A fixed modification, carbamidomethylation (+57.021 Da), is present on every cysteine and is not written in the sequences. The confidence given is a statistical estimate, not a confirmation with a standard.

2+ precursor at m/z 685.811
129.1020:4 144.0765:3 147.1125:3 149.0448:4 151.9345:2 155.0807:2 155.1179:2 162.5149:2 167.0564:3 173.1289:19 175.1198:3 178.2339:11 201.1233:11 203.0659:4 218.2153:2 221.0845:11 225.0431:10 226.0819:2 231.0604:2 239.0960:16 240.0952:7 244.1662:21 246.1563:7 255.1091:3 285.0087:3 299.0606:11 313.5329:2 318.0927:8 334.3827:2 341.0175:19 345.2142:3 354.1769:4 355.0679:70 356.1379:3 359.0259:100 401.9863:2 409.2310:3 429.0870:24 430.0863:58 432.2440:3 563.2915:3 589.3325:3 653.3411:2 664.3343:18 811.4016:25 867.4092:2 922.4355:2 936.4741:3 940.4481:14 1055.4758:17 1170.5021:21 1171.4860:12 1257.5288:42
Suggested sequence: LSDDEFTMSTPK (confident, 99%)
PTMs: none
Formula: C58H91N13O23S
Intensity explained: 34%
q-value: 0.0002
From protein: Chromodomain-helicase-DNA-binding protein 7 (LOC113501251, A0A7E5WBN9)
Protein positions: 1256-1267
Organism: Trichoplusia ni
Neutral mass: 1369.607 Da
Peak assignments:
mz,ion
1257.5288,y11
811.4016,y7
1170.5021,y10
244.1662,y2
173.1289,a2
664.3343,y6
1055.4758,y9
940.4481,y8
201.1233,b2
318.0927,int(SDD)
129.1020,y1-H2O
563.2915,y5
432.2440,y4
147.1125,y1
345.2142,y3
922.4355,y8-H2O

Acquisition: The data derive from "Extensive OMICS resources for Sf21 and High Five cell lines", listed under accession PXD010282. Species in the dataset: Spodoptera frugiperda and Trichoplusia ni. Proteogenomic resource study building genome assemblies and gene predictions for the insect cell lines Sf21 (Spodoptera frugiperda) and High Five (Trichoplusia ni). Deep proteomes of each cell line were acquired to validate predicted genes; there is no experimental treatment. Digestion enzyme: trypsin. The software merged each recognised isotope cluster into one peak at charge 1.